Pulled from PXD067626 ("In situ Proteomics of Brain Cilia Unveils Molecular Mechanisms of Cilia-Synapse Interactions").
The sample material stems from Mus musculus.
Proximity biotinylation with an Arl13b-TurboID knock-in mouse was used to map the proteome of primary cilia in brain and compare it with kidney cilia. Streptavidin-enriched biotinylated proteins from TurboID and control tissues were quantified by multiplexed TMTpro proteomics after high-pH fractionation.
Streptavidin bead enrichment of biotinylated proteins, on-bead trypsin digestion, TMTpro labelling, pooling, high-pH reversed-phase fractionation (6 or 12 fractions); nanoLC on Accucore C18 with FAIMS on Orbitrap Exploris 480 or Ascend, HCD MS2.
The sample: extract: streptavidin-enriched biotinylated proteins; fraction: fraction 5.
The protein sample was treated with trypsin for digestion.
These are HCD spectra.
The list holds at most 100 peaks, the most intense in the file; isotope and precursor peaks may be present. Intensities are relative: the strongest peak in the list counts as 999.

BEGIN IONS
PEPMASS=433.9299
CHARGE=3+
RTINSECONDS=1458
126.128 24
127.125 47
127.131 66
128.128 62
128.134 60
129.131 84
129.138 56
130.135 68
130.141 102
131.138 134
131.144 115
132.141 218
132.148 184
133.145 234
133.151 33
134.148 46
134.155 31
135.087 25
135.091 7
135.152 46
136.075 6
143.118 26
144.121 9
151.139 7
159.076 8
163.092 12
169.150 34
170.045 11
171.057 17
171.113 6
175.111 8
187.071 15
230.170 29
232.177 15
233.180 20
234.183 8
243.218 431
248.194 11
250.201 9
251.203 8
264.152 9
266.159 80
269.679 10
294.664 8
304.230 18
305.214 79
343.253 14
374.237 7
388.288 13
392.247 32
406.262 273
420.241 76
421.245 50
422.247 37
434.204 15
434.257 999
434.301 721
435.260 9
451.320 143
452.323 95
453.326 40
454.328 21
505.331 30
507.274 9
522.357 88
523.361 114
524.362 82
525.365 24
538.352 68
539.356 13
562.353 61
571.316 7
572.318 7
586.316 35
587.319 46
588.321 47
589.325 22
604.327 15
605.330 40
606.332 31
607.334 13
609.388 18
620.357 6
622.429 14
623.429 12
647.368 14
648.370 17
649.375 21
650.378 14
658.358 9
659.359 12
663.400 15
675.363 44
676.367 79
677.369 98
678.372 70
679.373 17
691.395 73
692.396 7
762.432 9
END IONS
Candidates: {"[TMTpro]-SIGEASK[TMTpro]": "50%", "[TMTpro]-SLGEASK[TMTpro]": "50%"}
Neutral mass: 1298.768 Da
Annotated peaks, taking the likeliest candidate:
y1: 451.320
y2: 538.352
y2^2: 269.679
y3: 609.388
b1: 392.247
b2: 505.331
b3: 562.353
b4: 691.395
b5: 762.432
a4: 663.400
tag ion: 305.214
reporter ion: 126.128
reporter ion: 127.125
reporter ion: 127.131
reporter ion: 128.128
reporter ion: 128.134
reporter ion: 129.131
reporter ion: 129.138
reporter ion: 130.135
reporter ion: 130.141
reporter ion: 131.138
reporter ion: 131.144
reporter ion: 132.141
reporter ion: 132.148
reporter ion: 133.145
reporter ion: 133.151
reporter ion: 134.148
reporter ion: 134.155
reporter ion: 135.152
y2+i: 539.356
b4+i: 692.396